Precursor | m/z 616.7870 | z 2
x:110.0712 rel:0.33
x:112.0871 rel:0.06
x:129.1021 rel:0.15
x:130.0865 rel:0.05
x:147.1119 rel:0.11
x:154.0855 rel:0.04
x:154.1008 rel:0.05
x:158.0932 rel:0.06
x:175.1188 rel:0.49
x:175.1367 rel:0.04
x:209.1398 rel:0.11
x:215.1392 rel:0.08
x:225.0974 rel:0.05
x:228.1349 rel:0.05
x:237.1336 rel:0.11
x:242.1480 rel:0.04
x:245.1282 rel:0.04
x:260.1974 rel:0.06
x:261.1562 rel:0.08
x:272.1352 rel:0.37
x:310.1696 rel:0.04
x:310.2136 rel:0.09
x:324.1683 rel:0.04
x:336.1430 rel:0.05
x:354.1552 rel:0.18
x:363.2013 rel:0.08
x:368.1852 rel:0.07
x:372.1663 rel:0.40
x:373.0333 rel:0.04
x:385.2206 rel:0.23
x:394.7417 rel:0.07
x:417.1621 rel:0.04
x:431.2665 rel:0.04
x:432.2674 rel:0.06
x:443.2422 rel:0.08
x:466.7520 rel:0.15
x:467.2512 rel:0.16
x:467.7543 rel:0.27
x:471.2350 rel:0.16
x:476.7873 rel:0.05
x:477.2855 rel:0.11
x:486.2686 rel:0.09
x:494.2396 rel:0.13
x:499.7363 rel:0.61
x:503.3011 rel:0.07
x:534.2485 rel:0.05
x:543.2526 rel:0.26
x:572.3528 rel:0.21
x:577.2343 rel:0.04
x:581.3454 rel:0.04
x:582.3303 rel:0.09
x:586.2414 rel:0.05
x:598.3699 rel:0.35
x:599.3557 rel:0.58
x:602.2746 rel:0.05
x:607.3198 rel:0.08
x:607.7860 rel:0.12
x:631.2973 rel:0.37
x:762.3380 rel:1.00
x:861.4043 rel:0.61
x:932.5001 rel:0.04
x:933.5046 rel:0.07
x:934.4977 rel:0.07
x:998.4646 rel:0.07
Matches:
  FSHVMHMTSR [very high]
Modified residues: none; Chemical formula: C52H81N17O14S2; Bond coverage: 8 of 9; Species: Akkermansia muciniphila; Observed mass: 1231.559 Da; Stretches of unproven order: T8-S9
Explained peaks: [(762.3380, "y(6)"), (861.4043, "y(7)"), (499.7363, "y(8)^2+"), (175.1188, "y(1)"), (372.1663, "b(3)"), (631.2973, "y(5)"), (110.0712, "imm. H"), (543.2526, "y(9)^2+"), (354.1552, "b(3)-H2O"), (471.2350, "b(4)"), (494.2396, "y(4)"), (607.7860, "precursor-H2O^2+"), (237.1336, "int HV"), (209.1398, "int HV-CO"), (363.2013, "y(3)"), (443.2422, "a(4)"), (998.4646, "y(8)"), (158.0932, "y(1)-NH3"), (112.0871, "imm. R-NH3"), (602.2746, "b(5)"), (225.0974, "int SH"), (534.2485, "y(9)-H2O^2+"), (324.1683, "int SHV")]

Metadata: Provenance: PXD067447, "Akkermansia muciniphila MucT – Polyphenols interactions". Sample organism: Akkermansia muciniphila ATCC BAA-835. Recorded for this sample: strain: MucT (ATCC BAA-835); material: cells; medium: basal medium; treatment: vehicle control; time: 12 h. The digesting enzyme was trypsin. Instrument: Orbitrap Exploris 480; fragmentation: HCD.